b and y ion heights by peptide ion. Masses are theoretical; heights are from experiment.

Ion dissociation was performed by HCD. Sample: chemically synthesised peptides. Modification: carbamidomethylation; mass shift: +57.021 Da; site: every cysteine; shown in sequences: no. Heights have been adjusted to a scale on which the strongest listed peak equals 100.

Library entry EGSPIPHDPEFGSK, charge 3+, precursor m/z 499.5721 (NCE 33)
Peak: 147.113 / 43 y1
Peak: 187.071 / 7 b2
Peak: 234.145 / 12 y2
Peak: 291.166 / 9 y3
Peak: 332.669 / 9 y6(2+)
Peak: 390.182 / 6 y7(2+)
Peak: 438.235 / 32 y4
Peak: 458.712 / 58 y8(2+)
Peak: 507.238 / 100 y9(2+)
Peak: 563.780 / 5 y10(2+)
Peak: 567.277 / 10 y5
Peak: 664.330 / 85 y6
Peak: 779.357 / 40 y7
Peak: 916.416 / 12 y8
Peak: 1013.469 / 27 y9

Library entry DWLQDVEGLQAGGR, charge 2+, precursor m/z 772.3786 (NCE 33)
Peak: 175.119 / 11 y1
Peak: 232.140 / 3 y2
Peak: 289.162 / 13 y3
Peak: 302.114 / 100 b2
Peak: 360.199 / 16 y4
Peak: 415.198 / 16 b3
Peak: 488.258 / 18 y5
Peak: 543.256 / 3 b4
Peak: 601.342 / 8 y6
Peak: 658.283 / 2 b5
Peak: 658.363 / 58 y7
Peak: 757.352 / 2 b6
Peak: 787.406 / 68 y8
Peak: 886.474 / 38 y9
Peak: 1001.501 / 72 y10
Peak: 1129.560 / 55 y11
Peak: 1242.644 / 26 y12

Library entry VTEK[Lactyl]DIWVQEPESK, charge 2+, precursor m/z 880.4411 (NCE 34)
Peak: 147.113 / 21 y1
Peak: 201.123 / 25 b2
Peak: 234.145 / 35 y2
Peak: 330.166 / 10 b3
Peak: 460.240 / 90 y4
Peak: 589.283 / 11 y5
Peak: 645.309 / 12 b5
Peak: 717.341 / 18 y6
Peak: 758.393 / 11 b6
Peak: 816.410 / 100 y7
Peak: 1002.489 / 58 y8
Peak: 1115.573 / 18 y9
Peak: 1230.600 / 26 y10
Peak: 1430.716 / 13 y11

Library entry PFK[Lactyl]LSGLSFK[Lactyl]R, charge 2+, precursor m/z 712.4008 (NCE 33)
Peak: 175.119 / 18 y1
Peak: 245.128 / 16 b2
Peak: 375.235 / 4 y2
Peak: 445.245 / 68 b3
Peak: 522.303 / 4 y3
Peak: 558.329 / 9 b4
Peak: 590.340 / 9 y9(2+)
Peak: 609.336 / 17 y4
Peak: 645.361 / 2 b5
Peak: 663.874 / 2 y10(2+)
Peak: 722.420 / 7 y5
Peak: 779.441 / 31 y6
Peak: 866.473 / 100 y7
Peak: 979.557 / 92 y8
Peak: 1179.673 / 64 y9
Peak: 1326.742 / 22 y10

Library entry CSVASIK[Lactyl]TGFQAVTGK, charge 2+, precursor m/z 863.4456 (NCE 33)
Peak: 147.113 / 14 y1
Peak: 204.134 / 20 y2
Peak: 305.182 / 65 y3
Peak: 404.250 / 28 y4
Peak: 418.175 / 7 b4
Peak: 475.287 / 27 y5
Peak: 554.803 / 4 y10(2+)
Peak: 603.346 / 14 y6
Peak: 750.414 / 12 y7
Peak: 807.436 / 51 y8
Peak: 908.484 / 100 y9
Peak: 1108.600 / 98 y10
Peak: 1221.684 / 30 y11
Peak: 1308.716 / 74 y12
Peak: 1379.753 / 55 y13
Peak: 1478.821 / 7 y14

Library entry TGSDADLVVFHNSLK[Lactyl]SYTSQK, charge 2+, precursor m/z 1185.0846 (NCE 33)
Peak: 147.113 / 34 y1
Peak: 159.076 / 21 b2
Peak: 246.108 / 35 b3
Peak: 275.171 / 41 y2
Peak: 361.135 / 51 b4
Peak: 362.203 / 100 y3
Peak: 432.173 / 18 b5
Peak: 463.251 / 58 y4
Peak: 547.199 / 100 b6
Peak: 626.314 / 56 y5
Peak: 660.284 / 88 b7
Peak: 713.346 / 90 y6
Peak: 759.352 / 72 b8
Peak: 858.420 / 29 b9
Peak: 913.463 / 42 y7
Peak: 1113.579 / 31 y9
Peak: 1142.548 / 21 b11
Peak: 1227.622 / 38 y10
Peak: 1364.680 / 57 y11
Peak: 1511.749 / 41 y12
Peak: 1610.817 / 40 y13

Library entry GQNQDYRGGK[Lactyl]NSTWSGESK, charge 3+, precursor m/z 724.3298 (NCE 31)
Peak: 147.113 / 30 y1
Peak: 186.087 / 100 b2
Peak: 234.145 / 40 y2
Peak: 300.130 / 19 b3
Peak: 347.164 / 4 y6(2+)
Peak: 363.187 / 3 y3
Peak: 420.209 / 18 y4
Peak: 428.189 / 4 b4
Peak: 441.204 / 2 y8(2+)
Peak: 498.225 / 1 y9(2+)
Peak: 507.241 / 39 y5
Peak: 543.216 / 5 b5
Peak: 588.773 / 2 b10(2+)
Peak: 598.283 / 1 y10(2+)
Peak: 693.320 / 53 y6
Peak: 733.355 / 13 y13(2+)
Peak: 739.835 / 2 b13(2+)
Peak: 794.368 / 18 y7
Peak: 814.887 / 52 y14(2+)
Peak: 862.380 / 1 b7
Peak: 872.400 / 67 y15(2+)
Peak: 881.400 / 16 y8
Peak: 904.901 / 1 b16(2+)
Peak: 919.402 / 5 b8
Peak: 936.430 / 21 y16(2+)
Peak: 976.423 / 17 b9
Peak: 993.451 / 82 y17(2+)
Peak: 995.443 / 24 y9
Peak: 1176.539 / 1 b10
Peak: 1290.582 / 1 b11
Peak: 1309.602 / 2 y12
Peak: 1478.662 / 2 b13

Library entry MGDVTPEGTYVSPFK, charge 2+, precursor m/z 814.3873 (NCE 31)
Peak: 147.113 / 16 y1
Peak: 189.069 / 9 b2
Peak: 294.181 / 7 y2
Peak: 304.096 / 86 b3
Peak: 391.234 / 27 y3
Peak: 403.165 / 14 b4
Peak: 478.266 / 32 y4
Peak: 504.212 / 22 b5
Peak: 562.785 / 22 y10(2+)
Peak: 577.334 / 5 y5
Peak: 740.398 / 9 y6
Peak: 841.445 / 3 y7
Peak: 898.467 / 17 y8
Peak: 1027.510 / 11 y9
Peak: 1051.440 / 1 b10
Peak: 1124.562 / 100 y10
Peak: 1150.509 / 2 b11
Peak: 1225.610 / 33 y11
Peak: 1324.678 / 2 y12
Peak: 1439.705 / 1 y13
Peak: 1496.727 / 1 y14

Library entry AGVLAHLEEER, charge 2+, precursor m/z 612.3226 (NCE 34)
Peak: 129.066 / 1 b2
Peak: 175.119 / 20 y1
Peak: 228.134 / 55 b3
Peak: 304.162 / 29 y2
Peak: 341.218 / 14 b4
Peak: 406.698 / 51 y6(2+)
Peak: 412.255 / 4 b5
Peak: 433.204 / 11 y3
Peak: 442.217 / 22 y7(2+)
Peak: 498.759 / 23 y8(2+)
Peak: 548.293 / 7 y9(2+)
Peak: 549.314 / 10 b6
Peak: 562.247 / 31 y4
Peak: 576.804 / 8 y10(2+)
Peak: 662.398 / 6 b7
Peak: 675.331 / 67 y5
Peak: 791.441 / 4 b8
Peak: 812.390 / 98 y6
Peak: 883.427 / 100 y7
Peak: 920.484 / 6 b9
Peak: 996.511 / 42 y8
Peak: 1049.526 / 3 b10
Peak: 1095.579 / 3 y9
Peak: 1152.601 / 2 y10